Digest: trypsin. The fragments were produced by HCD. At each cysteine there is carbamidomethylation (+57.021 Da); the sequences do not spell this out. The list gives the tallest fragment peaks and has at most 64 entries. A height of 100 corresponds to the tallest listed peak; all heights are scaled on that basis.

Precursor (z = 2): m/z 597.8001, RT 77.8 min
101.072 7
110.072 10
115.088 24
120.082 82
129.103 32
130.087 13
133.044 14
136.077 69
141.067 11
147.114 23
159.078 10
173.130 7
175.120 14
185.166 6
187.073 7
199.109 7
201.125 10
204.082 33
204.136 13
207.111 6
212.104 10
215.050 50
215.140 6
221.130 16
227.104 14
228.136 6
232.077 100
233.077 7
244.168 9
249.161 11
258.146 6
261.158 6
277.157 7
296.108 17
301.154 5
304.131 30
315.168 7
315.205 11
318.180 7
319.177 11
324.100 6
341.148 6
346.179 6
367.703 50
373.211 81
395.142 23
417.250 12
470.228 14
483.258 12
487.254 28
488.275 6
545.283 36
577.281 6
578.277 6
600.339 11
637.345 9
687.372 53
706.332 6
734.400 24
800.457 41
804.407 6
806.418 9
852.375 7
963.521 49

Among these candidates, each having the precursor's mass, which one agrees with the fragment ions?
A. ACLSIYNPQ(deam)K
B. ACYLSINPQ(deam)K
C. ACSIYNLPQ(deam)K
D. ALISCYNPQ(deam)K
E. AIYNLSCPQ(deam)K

Option B, ACYLSINPQ(deam)K. Match counts for b and y ions: 6 for A, 9 for B, 5 for C, 4 for D and 2 for E.

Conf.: 99%
Fragment ions: 232.077 (b2+), 373.211 (y3+), 136.077 (Imm-Y), 687.372 (y6+), 963.521 (y8+), 800.457 (y7+), 204.082 (a2+), 129.103 (y1-H2O+), 487.254 (y4+), 395.142 (b3+), 147.114 (y1+), 227.104 (int PQ(deam)), 133.044 (Imm-C(cam)), 470.228 (y4-NH3+), 130.087 (y1-NH3+), 600.339 (y5+), 249.161 (int YL-CO), 212.104 (int NP), 201.125 (int LS), 173.130 (int LS-CO), 315.168 (int SIN), 199.109 (int PQ(deam)-CO), 277.157 (int YL), 258.146 (y2-H2O+), 341.148 (int NPQ(deam)), 228.136 (int IN)